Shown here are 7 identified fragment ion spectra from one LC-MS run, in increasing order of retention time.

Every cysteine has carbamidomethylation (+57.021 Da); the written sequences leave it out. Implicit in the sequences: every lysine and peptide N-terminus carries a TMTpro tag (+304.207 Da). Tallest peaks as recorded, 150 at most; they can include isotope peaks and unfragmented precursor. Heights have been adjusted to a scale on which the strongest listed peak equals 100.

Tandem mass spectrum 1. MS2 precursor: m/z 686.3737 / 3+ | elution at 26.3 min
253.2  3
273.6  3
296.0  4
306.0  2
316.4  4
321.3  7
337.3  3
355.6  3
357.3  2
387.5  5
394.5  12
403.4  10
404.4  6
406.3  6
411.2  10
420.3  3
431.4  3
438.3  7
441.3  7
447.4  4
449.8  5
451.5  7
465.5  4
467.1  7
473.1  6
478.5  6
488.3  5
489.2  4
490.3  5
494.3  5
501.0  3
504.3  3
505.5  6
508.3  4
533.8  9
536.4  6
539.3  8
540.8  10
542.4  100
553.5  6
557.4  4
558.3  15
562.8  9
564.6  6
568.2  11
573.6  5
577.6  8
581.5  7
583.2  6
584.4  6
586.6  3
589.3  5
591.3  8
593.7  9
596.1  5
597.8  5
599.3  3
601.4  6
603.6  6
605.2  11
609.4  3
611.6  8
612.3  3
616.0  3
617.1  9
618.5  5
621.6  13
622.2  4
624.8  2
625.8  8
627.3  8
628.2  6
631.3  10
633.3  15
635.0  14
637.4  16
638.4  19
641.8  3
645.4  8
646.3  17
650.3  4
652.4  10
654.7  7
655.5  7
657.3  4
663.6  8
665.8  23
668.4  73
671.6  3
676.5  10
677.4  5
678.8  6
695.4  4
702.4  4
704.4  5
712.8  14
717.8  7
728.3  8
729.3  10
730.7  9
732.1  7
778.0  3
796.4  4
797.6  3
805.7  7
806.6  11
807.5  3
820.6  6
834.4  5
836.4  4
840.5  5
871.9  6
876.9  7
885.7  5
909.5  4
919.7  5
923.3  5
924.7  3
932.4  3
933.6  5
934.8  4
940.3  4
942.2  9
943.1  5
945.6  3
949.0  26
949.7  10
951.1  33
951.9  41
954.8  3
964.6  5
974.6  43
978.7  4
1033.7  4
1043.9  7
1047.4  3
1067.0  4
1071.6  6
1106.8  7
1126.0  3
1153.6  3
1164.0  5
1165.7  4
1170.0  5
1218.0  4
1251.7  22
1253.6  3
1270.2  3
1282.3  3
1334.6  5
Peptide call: ISQPEDSRQPNNVIR
How sure: 0.98
PTMs: only the fixed ones | Elemental formula: C80[13C]7H146N26[15N]2O29 | Calculated mass: 2056.0986 Da | Protein: SUZ RNA-binding domain-containing (SZRD1, Q7Z422)
Fragment ions: 505.5 b2 | 542.4 y9++ | 633.3 b3 | 712.8 y12++ or b10-H2O++ | 730.7 b4 | 840.5 y7 | 942.2 b14++ | 974.6 b6

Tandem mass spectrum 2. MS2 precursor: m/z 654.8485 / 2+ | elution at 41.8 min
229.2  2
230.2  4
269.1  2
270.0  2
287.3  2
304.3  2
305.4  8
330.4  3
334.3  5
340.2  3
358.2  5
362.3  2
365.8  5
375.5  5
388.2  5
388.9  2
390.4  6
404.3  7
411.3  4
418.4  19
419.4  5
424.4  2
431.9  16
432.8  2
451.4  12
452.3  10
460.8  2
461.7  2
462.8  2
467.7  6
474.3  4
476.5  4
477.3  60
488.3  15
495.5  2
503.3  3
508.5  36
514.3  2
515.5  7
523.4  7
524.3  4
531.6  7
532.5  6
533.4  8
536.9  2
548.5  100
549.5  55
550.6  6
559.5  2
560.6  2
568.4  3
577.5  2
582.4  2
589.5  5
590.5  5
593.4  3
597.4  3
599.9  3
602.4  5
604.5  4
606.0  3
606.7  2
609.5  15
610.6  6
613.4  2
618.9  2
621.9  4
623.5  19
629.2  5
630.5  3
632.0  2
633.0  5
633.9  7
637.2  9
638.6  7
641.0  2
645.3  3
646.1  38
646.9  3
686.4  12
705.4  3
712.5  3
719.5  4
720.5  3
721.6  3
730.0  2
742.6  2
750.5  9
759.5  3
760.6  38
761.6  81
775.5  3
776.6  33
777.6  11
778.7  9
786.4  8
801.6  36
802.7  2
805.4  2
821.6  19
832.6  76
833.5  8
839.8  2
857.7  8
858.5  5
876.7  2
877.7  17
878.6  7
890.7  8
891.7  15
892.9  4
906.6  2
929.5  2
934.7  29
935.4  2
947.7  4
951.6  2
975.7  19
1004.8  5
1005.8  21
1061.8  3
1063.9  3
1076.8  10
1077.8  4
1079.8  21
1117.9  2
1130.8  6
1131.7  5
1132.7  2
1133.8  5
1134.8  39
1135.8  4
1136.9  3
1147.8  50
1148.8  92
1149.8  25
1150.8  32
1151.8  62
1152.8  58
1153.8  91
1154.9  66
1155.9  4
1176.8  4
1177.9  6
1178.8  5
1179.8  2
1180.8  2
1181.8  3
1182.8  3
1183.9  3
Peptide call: GDLCALAER
How sure: 0.90
PTMs: only the fixed ones | Elemental formula: C48[13C]7H94N14[15N]2O18S | Calculated mass: 1307.6828 Da | Protein: Biogenesis of lysosome-related organelles complex 1 subunit 3 (BLOC1S3, Q6QNY0)
Fragment ions: 287.3 y2-NH3 | 362.3 b1 | 477.3 b2 | 488.3 y4 | 559.5 y5 | 590.5 b3 | 646.1 parent-H2O++ | 719.5 y6 | 750.5 b4 | 821.6 b5 | 832.6 y7 | 833.5 y7 13C | 934.7 b6 | 1005.8 b7 | 1134.8 b8 | 1135.8 b8 13C

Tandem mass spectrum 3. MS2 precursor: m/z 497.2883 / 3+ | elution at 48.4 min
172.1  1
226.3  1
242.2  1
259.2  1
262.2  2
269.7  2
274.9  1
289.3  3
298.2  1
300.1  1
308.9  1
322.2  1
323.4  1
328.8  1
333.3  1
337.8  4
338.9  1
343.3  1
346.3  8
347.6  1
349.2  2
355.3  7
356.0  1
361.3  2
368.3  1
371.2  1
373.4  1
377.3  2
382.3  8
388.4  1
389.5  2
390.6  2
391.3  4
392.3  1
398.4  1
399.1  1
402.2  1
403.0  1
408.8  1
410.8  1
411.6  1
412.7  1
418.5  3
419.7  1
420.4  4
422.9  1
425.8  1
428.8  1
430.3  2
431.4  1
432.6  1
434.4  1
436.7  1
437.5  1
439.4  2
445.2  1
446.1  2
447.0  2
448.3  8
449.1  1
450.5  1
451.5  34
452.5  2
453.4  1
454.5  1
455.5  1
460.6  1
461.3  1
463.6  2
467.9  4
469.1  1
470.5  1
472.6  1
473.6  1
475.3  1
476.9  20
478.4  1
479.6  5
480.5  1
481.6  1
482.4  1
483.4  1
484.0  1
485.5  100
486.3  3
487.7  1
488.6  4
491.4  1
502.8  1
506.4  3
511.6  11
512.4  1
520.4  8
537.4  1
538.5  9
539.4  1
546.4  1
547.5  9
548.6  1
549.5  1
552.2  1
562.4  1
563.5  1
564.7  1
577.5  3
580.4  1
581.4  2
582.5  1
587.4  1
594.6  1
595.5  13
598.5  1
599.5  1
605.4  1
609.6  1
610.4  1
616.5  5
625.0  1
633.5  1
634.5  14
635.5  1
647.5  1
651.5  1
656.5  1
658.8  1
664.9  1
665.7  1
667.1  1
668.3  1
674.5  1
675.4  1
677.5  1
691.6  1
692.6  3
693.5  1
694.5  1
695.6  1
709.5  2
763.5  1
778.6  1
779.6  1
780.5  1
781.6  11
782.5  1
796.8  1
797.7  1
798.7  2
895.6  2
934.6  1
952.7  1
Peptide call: LESFNGSK
How sure: 0.99
PTMs: only the fixed ones | Elemental formula: C54[13C]14H110N12[15N]4O20 | Calculated mass: 1488.8433 Da | Protein: BRISC and BRCA1-A complex member 1 (BABAM1, Q9NWV8)
Fragment ions: 346.3 y4-H2O++ | 355.3 y4++ | 382.3 b4-H2O++ | 391.3 b4++ | 418.5 b1 | 448.3 b5++ | 451.5 y1 | 452.5 y1 13C | 467.9 b6-H2O++ | 476.9 b6++ | 511.6 b7-H2O++ | 520.4 b7++ or y2-H2O | 538.5 y2 | 539.4 y2 13C | 547.5 b2 | 548.6 b2 13C | 577.5 y3-H2O | 595.5 y3 | 616.5 b3-H2O | 634.5 b3 | 635.5 b3 13C | 692.6 y4-NH3 | 693.5 y4-NH3 13C | 781.6 b4 | 782.5 b4 13C

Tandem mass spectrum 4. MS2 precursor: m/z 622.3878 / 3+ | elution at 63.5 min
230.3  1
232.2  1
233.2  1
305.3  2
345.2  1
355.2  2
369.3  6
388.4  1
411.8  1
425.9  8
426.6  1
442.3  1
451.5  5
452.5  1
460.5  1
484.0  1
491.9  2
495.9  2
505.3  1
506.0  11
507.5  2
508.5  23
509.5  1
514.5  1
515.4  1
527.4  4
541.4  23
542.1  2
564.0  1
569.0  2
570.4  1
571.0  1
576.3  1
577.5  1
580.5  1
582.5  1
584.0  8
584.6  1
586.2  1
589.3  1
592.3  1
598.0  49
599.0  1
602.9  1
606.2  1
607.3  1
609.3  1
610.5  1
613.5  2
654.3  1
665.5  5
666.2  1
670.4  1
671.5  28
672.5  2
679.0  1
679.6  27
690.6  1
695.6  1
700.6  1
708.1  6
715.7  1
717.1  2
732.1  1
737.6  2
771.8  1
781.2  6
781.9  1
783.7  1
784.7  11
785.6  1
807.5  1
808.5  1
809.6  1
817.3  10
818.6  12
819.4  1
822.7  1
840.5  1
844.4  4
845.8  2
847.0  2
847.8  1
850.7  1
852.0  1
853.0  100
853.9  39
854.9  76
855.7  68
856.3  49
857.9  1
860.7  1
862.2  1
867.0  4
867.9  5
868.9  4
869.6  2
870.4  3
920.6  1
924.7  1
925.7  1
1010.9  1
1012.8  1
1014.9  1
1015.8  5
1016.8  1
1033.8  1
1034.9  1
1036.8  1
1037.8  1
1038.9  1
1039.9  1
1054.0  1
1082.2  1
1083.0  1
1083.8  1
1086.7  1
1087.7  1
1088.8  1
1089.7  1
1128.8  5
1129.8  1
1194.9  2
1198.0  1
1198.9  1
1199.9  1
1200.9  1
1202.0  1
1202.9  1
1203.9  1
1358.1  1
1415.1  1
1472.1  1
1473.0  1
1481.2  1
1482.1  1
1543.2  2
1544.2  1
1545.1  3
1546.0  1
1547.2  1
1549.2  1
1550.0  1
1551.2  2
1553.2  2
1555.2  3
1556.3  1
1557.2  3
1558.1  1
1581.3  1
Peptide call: KLCALYGK
How sure: 0.99
PTMs: only the fixed ones | Elemental formula: C67[13C]21H148N14[15N]6O20S | Calculated mass: 1864.1426 Da | Protein: Oxysterol-binding protein-related protein 1 (OSBPL1A, Q9BXW6)
Fragment ions: 369.3 b1++ | 425.9 b2++ | 451.5 y1 | 452.5 y1 13C | 506.0 b3++ | 508.5 y2 | 509.5 y2 13C | 541.4 b4++ | 598.0 b5++ | 671.5 y3 | 672.5 y3 13C | 679.6 b6++ | 708.1 b7++ | 784.7 y4 | 785.6 y4 13C | 855.7 y5 | 1015.8 y6 | 1016.8 y6 13C | 1128.8 y7 | 1129.8 y7 13C

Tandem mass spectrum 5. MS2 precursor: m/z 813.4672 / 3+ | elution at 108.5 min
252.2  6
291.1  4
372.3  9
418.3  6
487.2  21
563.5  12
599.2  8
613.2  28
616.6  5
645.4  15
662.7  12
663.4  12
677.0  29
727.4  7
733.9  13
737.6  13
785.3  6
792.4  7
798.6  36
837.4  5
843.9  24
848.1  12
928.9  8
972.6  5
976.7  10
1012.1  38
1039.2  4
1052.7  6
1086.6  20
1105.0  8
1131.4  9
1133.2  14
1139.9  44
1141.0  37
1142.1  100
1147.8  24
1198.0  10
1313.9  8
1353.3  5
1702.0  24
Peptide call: KTLSSVQNEVQEALQR
How sure: 0.99
PTMs: only the fixed ones | Elemental formula: C92[13C]14H182N26[15N]4O34 | Calculated mass: 2437.3786 Da | Protein: Nucleoprotein TPR (TPR, P12270)
Fragment ions: 487.2 y4 or y8++ | 563.5 b5++ | 613.2 b6++ | 616.6 y5 | 677.0 b7++ | 727.4 y6-NH3 | 733.9 b8++ | 737.6 b1 | 798.6 b9++ | 848.1 b10++ | 972.6 y8 | 976.7 b12++ | 1012.1 b13++ | 1086.6 y9 | 1313.9 y11 | 1702.0 y15

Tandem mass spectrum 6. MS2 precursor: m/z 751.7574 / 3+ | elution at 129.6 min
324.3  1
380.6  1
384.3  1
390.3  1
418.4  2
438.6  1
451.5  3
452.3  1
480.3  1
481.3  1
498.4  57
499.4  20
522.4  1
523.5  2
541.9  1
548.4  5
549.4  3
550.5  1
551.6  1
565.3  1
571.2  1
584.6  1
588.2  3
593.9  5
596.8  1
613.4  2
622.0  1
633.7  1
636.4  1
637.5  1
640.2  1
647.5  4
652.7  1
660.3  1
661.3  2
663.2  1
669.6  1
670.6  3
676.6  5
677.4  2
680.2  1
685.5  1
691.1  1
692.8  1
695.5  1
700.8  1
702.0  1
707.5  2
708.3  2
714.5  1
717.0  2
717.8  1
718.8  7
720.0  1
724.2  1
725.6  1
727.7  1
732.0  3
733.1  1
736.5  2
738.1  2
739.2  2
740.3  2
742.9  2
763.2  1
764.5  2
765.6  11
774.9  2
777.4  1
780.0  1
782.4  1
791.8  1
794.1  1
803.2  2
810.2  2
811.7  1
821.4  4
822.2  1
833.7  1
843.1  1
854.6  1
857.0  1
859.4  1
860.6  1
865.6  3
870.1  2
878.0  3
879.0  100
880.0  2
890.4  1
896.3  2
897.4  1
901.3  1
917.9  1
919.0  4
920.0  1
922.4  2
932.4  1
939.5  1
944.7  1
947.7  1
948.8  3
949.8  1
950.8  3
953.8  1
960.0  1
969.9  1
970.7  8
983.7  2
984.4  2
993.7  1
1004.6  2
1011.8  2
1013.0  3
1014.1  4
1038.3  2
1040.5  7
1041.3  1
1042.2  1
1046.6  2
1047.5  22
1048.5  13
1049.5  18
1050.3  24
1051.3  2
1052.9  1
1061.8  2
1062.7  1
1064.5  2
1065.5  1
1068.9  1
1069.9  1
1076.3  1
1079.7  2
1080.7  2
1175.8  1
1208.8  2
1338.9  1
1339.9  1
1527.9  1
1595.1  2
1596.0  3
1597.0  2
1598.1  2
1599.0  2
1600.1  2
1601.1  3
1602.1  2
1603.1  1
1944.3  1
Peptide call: IMSQWEEKDPLLR
How sure: 0.99
PTMs: only the fixed ones | Elemental formula: C89[13C]14H167N21[15N]4O28S | Calculated mass: 2252.2484 Da | Protein: DENN domain-containing protein 5B (DENND5B, Q6ZUT9)
Fragment ions: 498.4 y4 | 499.4 y4 13C | 588.2 y7++ | 879.0 b9++ | 950.8 b5 | 1079.7 b6 | 1080.7 b6 13C | 1208.8 b7

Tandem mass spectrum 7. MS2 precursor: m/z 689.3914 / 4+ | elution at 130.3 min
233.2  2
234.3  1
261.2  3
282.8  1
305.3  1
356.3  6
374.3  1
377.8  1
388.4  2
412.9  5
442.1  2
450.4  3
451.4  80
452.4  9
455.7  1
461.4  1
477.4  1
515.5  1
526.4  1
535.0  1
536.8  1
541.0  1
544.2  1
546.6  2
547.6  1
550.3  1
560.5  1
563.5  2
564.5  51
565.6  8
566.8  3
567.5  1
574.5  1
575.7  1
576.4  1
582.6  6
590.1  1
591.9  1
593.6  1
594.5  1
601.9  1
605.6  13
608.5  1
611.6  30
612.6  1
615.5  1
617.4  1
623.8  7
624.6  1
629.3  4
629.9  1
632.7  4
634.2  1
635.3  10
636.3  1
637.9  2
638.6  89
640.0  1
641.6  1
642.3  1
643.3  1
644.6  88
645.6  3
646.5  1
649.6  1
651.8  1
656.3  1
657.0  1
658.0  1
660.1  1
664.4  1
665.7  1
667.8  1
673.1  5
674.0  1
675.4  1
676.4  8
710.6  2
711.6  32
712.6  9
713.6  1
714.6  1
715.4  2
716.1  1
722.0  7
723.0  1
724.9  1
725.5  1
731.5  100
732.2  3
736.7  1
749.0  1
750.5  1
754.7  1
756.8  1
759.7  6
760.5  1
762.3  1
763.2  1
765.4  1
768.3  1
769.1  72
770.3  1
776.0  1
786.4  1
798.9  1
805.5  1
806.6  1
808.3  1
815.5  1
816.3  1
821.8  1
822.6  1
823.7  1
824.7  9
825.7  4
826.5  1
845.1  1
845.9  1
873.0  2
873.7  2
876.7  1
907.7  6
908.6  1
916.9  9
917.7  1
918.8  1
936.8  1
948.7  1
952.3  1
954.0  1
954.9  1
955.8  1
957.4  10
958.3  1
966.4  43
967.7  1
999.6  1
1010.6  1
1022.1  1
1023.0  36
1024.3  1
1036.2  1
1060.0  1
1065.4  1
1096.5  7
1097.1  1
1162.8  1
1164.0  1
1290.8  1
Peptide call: AQIHQFREDSLDSVLFLK
How sure: 0.99
PTMs: only the fixed ones | Elemental formula: C113[13C]14H202N28[15N]4O35 | Calculated mass: 2753.5361 Da | Protein: Cullin-4B (CUL4B, Q13620)
Fragment ions: 356.3 y3++ | 412.9 y4++ | 451.4 y1 | 452.4 y1 13C | 563.5 y7++ | 564.5 y2 | 565.6 y2 13C | 605.6 b13-H2O+++ | 611.6 b13+++ | 644.6 b14+++ | 676.4 b15-H2O+++ | 711.6 y3 | 712.6 y3 13C | 715.4 b9++ | 731.5 b16+++ | 769.1 b17+++ | 824.7 y4 | 825.7 y4 13C | 873.0 b12++ | 907.7 b13-H2O++ | 916.9 b13++ | 957.4 b14-H2O++ | 966.4 b14++ | 1096.5 b16++

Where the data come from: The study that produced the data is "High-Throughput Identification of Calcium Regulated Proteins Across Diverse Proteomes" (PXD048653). The sample under study is from Homo sapiens. Proteome integral solubility alteration (PISA) thermal stability assays were used to find proteins whose thermostability changes with calcium, across human cell lysate, yeast lysate and mouse mitochondria. In these runs, HEK293T lysates treated with EGTA, calcium, magnesium or calcium plus magnesium were heated over a 42-62 °C gradient, and the soluble fractions were TMTpro-multiplexed and fractionated. Experimental condition: strain: HEK293T; material: cell lysate, soluble fraction after heating; treatment: thermal gradient 42-62 °C (PISA). The proteins were cleaved with trypsin. The spectra come from Orbitrap Eclipse, and fragmentation was by CID. Low-resolution MS/MS; allow 0.5 m/z on fragment masses.